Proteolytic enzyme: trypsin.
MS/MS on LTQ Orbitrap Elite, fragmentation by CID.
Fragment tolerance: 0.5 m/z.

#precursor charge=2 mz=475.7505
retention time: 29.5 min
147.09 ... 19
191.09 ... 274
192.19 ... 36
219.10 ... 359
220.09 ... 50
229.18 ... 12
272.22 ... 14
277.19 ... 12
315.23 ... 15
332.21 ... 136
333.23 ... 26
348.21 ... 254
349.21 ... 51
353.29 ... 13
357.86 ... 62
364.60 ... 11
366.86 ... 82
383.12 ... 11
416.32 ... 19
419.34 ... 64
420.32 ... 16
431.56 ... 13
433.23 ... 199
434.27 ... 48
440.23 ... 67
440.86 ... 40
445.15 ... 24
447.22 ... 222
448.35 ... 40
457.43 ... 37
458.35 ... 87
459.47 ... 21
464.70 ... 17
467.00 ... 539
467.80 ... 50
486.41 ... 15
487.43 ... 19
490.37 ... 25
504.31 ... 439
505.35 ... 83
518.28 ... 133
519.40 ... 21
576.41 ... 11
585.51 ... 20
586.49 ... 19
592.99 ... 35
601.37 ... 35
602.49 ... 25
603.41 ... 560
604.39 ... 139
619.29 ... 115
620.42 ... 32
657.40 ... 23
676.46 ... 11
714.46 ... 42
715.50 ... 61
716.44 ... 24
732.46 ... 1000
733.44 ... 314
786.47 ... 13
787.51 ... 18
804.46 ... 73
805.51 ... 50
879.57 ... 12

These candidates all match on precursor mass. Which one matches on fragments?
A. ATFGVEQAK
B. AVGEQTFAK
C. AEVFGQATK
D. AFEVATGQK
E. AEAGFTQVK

AFEVATGQK (D). b and y ions matched to peaks: 5 for A, 6 for B, 6 for C, 16 for D and 5 for E.

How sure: secure, 99%
Ions assigned: 147.09 (y_1); 191.09 (a_2); 219.10 (b_2); 332.21 (y_3); 348.21 (b_3); 366.86 (y_7++); 419.34 (a_4); 433.23 (y_4); 434.27 (y_4 iso1); 440.23 (y_8++); 447.22 (b_4); 448.35 (b_4 iso1); 467.00 (precursor-H2O++); 490.37 (a_5); 504.31 (y_5); 505.35 (y_5 iso1); 518.28 (b_5); 519.40 (b_5 iso1); 601.37 (b_6-H2O); 603.41 (y_6); 604.39 (y_6 iso1); 619.29 (b_6); 620.42 (b_6 iso1); 714.46 (y_7-H2O); 732.46 (y_7); 733.44 (y_7 iso1); 804.46 (b_8); 805.51 (b_8 iso1)